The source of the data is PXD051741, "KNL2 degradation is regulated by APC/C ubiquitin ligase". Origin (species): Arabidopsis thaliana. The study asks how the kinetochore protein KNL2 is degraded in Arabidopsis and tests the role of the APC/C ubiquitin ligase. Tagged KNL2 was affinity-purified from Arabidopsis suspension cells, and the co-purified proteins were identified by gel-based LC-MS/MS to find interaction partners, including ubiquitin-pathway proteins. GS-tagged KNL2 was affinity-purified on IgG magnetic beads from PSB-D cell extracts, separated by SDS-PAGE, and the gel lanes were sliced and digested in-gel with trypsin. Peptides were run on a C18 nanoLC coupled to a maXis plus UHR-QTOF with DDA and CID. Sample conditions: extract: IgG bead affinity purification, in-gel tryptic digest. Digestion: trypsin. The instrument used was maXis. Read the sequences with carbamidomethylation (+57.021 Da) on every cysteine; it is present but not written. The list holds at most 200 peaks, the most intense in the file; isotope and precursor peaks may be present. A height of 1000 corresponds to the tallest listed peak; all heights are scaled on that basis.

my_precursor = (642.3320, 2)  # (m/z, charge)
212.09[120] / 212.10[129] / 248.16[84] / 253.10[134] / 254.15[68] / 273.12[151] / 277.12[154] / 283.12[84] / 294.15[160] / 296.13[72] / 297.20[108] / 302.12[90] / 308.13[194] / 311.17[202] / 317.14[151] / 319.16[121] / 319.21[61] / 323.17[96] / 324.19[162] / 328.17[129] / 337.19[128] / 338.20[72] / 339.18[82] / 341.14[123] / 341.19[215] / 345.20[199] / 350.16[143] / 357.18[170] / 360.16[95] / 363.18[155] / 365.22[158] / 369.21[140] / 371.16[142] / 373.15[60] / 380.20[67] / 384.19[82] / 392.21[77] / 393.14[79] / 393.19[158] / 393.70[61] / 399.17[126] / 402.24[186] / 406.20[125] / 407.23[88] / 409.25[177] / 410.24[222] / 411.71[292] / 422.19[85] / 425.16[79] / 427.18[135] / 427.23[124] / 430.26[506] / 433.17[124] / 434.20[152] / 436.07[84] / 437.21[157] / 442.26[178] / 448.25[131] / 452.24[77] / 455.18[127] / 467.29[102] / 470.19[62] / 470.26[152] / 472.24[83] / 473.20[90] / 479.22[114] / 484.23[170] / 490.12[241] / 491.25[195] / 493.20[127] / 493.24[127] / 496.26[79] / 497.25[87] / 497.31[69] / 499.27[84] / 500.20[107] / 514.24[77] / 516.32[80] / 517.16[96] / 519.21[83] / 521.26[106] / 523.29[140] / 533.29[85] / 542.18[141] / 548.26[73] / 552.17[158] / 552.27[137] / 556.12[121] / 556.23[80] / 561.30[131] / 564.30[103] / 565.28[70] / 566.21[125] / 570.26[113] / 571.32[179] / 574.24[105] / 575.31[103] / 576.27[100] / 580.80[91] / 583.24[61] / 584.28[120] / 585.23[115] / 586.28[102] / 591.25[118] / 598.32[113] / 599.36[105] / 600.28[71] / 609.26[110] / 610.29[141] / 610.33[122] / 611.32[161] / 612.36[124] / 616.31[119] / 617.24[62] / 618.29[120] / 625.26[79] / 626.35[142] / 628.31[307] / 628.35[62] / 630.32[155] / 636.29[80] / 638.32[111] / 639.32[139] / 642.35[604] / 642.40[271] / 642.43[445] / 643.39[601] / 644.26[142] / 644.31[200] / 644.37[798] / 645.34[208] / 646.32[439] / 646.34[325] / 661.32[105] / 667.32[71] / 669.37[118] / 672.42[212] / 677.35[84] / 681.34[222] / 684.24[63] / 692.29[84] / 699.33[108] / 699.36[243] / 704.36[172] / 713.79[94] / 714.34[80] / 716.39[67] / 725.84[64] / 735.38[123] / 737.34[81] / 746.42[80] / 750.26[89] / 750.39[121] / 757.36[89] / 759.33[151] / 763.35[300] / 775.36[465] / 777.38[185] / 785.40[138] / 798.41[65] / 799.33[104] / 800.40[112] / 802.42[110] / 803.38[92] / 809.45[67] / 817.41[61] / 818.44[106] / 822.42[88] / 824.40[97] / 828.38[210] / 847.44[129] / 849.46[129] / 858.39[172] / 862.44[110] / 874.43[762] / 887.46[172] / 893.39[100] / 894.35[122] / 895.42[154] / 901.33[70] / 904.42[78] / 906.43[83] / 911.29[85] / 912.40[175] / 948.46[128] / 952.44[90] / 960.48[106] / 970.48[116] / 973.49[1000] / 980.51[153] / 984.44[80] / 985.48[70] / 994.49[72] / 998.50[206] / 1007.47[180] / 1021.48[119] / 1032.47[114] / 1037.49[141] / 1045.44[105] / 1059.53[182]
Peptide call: NPVVVENELDR
ID confidence: near certain, 99%
PTMs: none; Calculated mass: 1282.6517 Da; Mass error: -1.8 ppm; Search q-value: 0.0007; Neutral mass: 1282.649 Da
Fragment ions: b(2) 212.10, y(2)-NH3 273.12, b(3)-NH3 294.15, b(3) 311.17, int NEL 357.18, b(4) 410.24, y(5)-H2O 628.31, y(5) 646.32, y(6) 775.36, y(7) 874.43, y(8) 973.49